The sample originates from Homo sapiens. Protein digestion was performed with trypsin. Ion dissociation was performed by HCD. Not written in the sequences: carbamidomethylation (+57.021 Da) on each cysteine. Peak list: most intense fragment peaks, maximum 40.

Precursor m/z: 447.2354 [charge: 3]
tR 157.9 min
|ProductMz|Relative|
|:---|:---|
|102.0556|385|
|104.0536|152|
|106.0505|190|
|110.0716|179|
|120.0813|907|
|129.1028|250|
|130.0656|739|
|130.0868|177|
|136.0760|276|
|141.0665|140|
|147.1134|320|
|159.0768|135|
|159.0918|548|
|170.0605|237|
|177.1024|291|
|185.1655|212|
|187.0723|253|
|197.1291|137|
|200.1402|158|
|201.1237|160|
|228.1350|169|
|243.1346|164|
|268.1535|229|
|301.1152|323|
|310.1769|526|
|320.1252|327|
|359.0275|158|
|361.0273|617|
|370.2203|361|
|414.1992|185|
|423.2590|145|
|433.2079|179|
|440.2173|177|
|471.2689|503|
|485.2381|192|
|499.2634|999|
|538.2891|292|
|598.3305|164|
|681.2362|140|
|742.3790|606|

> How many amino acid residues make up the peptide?
Residue count: 12.

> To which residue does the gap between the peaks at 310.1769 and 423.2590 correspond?
The residue mass of leucine or isoleucine (L/I) is 113.0841, which matches the gap of 113.0821.

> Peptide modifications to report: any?
Nope.

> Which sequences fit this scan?
GENLAIGFDIYK
Probability correct: 0.99

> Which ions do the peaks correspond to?
imm F = 120.0813; y6 = 742.3790; y2 = 310.1769; imm E = 102.0556; internal GFD = 320.1252; b3 = 301.1152; y1 = 147.1134; y4 = 538.2891; imm Y = 136.0760; b2 = 187.0723; y1-H2O = 129.1028; b5 = 485.2381; b4 = 414.1992; internal IGFD = 433.2079; y1-NH3 = 130.0868; y3 = 423.2590; a2 = 159.0768

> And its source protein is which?
Calpain-5 (CAPN5, O15484), residues 419 to 430.

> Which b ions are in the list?
b2, b3, b4 and b5.

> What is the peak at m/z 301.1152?
Assignment for m/z 301.1152: b3, i.e. the first 3 residues (GEN), charge 1+.